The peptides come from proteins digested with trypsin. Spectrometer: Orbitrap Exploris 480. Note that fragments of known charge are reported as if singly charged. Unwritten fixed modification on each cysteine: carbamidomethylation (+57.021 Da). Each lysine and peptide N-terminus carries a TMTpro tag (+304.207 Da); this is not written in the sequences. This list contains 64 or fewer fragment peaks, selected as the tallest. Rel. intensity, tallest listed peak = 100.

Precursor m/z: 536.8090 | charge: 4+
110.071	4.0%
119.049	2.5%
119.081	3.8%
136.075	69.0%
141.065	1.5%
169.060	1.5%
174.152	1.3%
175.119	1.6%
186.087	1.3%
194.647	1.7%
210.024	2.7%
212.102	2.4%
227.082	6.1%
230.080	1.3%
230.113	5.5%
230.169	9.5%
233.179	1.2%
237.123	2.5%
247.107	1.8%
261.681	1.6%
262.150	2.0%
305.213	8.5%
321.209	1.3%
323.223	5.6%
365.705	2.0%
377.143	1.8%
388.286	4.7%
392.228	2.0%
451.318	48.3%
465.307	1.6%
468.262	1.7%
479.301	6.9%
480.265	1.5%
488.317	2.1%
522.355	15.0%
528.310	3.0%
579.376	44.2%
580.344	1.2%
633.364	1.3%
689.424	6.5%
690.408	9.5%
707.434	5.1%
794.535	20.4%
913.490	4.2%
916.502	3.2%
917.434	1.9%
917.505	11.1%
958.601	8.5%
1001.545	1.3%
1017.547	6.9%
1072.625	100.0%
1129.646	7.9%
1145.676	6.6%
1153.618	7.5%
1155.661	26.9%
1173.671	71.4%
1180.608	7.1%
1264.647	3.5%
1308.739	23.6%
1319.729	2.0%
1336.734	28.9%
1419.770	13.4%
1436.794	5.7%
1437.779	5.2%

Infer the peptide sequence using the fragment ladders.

With a charge of 4+, the precursor at m/z 536.8090 amounts to 2143.207 Da as a neutral molecule.

From the C-terminus, the y series, with water plus one proton (19.018) as its origin:
y1 451.318: +432.300 = K(+304.21)
y2 522.355: +71.037 = A
y3 579.376: +57.021 = G
y4 707.434: +128.058 = Q
How far from the last y ion to MH+? 1436.78 = a stretch of undetermined residues

Take a proton (1.007) as the start and read the b series from the N-terminus:
b2 794.535: +793.528 = possibly G + K(+304.21), after taking off the terminal +304.21 (order not shown)
b4 1072.625: +278.090 = possibly D + Y, or F + M, or M + M(+15.99) (order not shown)
b5 1173.671: +101.046 = T
b6 1336.734: +163.063 = Y
b7 1437.779: +101.045 = T

Combined: <gap 793.528><gap 278.090>TYTQGAK. These steps give only the mass of each gap.

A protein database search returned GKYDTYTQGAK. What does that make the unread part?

[TMTpro]-GK[TMTpro] accounts for the 793.528 gap (calc. 793.531).
YD accounts for the 278.090 gap (calc. 278.090).
The whole peptide comes to 2143.210 Da, against 2143.207 measured.

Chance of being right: 0.99
Labelled peaks: y1 at 451.318; y2 at 522.355; y2^2 at 261.681; y3 at 579.376; y4 at 707.434; b2 at 794.535; b3^2 at 479.301; b4 at 1072.625; b5 at 1173.671; b6 at 1336.734; b7 at 1437.779; y4-H2O at 689.424; y4-NH3 at 690.408; b5-H2O at 1155.661; b7-H2O at 1419.770; a5 at 1145.676; a6 at 1308.739; int. QG at 186.087; int. TQ-H2O at 212.102; int. TQ at 230.113; immonium Y at 136.075; tag ion at 305.213